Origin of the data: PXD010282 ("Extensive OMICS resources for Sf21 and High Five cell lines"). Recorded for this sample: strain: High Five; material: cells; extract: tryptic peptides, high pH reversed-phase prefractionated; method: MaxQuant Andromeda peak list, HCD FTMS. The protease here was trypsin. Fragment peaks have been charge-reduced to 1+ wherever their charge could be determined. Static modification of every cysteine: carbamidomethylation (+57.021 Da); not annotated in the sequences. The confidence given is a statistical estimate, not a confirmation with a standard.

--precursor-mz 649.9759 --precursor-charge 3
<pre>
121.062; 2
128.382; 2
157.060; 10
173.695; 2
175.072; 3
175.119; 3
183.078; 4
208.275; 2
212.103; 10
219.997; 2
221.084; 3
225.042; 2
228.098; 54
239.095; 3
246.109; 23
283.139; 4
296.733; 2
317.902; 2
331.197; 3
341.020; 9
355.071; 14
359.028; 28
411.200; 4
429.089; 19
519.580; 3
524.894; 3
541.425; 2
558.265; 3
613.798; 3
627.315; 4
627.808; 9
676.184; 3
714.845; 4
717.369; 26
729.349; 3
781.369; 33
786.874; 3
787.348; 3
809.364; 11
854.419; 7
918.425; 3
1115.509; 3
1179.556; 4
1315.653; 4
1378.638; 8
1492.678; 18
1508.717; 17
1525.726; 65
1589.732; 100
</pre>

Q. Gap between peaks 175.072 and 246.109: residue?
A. Measured gap 71.037 versus residue mass 71.037: a match to alanine (A).

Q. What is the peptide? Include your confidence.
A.
  SSALPNAQFNHPM(ox)FSQR, 99%

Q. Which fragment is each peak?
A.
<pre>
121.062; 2 ?
128.382; 2 ?
157.060; 10 b2-H2O
173.695; 2 ?
175.072; 3 b2
175.119; 3 y1
183.078; 4 ?
208.275; 2 ?
212.103; 10 internal-PN
219.997; 2 ?
221.084; 3 ?
225.042; 2 ?
228.098; 54 b3-H2O
239.095; 3 ?
246.109; 23 b3
283.139; 4 internal-PNA
296.733; 2 ?
317.902; 2 ?
331.197; 3 ?
341.020; 9 ?
355.071; 14 ?
359.028; 28 ?
411.200; 4 internal-PNAQ
429.089; 19 ?
519.580; 3 ?
524.894; 3 ?
541.425; 2 ?
558.265; 3 internal-PNAQF
613.798; 3 ?
627.315; 4 ?
627.808; 9 ?
676.184; 3 ?
714.845; 4 ?
717.369; 26 y6-CH4SO
729.349; 3 ?
781.369; 33 y6
786.874; 3 ?
787.348; 3 ?
809.364; 11 ?
854.419; 7 ?
918.425; 3 y7
1115.509; 3 ?
1179.556; 4 ?
1315.653; 4 ?
1378.638; 8 y11
1492.678; 18 y12
1508.717; 17 ?
1525.726; 65 y13-CH4SO
1589.732; 100 y13
</pre>